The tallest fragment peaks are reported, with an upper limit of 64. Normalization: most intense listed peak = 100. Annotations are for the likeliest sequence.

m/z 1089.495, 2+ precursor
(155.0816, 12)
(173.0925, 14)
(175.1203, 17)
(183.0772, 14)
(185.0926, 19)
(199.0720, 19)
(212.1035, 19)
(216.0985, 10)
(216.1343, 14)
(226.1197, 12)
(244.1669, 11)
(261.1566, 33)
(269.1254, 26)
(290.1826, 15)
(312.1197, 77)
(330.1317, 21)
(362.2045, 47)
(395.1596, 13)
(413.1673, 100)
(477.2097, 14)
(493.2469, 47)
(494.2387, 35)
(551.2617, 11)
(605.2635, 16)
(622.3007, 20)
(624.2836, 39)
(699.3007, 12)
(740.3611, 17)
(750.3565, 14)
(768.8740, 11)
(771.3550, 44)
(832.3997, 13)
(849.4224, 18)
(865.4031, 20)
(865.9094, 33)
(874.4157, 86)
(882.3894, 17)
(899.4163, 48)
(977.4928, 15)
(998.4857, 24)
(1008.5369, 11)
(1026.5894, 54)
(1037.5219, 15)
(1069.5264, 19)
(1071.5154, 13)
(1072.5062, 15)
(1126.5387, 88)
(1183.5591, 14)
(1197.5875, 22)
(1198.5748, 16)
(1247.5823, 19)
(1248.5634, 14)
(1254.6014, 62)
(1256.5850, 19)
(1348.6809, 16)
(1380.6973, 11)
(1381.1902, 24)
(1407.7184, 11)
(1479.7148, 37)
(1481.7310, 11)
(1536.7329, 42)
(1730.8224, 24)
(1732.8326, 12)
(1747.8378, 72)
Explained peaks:
mz,ion
261.1566,y2 +NK
362.2045,y3 +T
493.2469,y4 +M
624.2836,y5 +M
771.3550,y6 +F
899.4163,y7 +Q
998.4857,y8 +V
1069.5264,y9 +A
1126.5387,y10 +G
1197.5875,y11 +A
1254.6014,y12 +G
1479.7148,y14 +PQ
740.3611,y14^2+
1536.7329,y15 +G
768.8740,y15^2+
1747.8378,y17 +PN
874.4157,y17^2+
330.1317,b3 +(+42.01)-ADT
699.3007,b7
882.3894,y7-NH3
1730.8224,y17-NH3
865.4031,y17-H2O^2+
865.9094,y17-NH3^2+
312.1197,b3-H2O
413.1673,b4-H2O
155.0816,int GP
212.1035,int PN
216.0985,int TN
226.1197,int PQ
269.1254,int PNG
494.2387,int PNGPQ
551.2617,int PNGPQG
Possible sequences:
1. (+42.01)-ADTTPNGPQGAGAVQFMMTNK	very likely
Modifications: acetylation on the N-terminus
Formula: C91H144N26O32S2
Monoisotopic mass: 2176.9881 Da
Share of listed intensity explained: 69%
Bonds covered: 15 of 20
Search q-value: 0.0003
Taxon: Homo sapiens
Observed mass: 2176.975 Da
Order not fixed by the main ion series: A1-T3, P5-N6, P8-Q9, N20-K21

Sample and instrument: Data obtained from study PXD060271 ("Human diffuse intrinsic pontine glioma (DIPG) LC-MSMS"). The sample is from Homo sapiens. Peptides were generated by digestion with trypsin. Acquisition details: instrument Q Exactive HF, fragmentation HCD.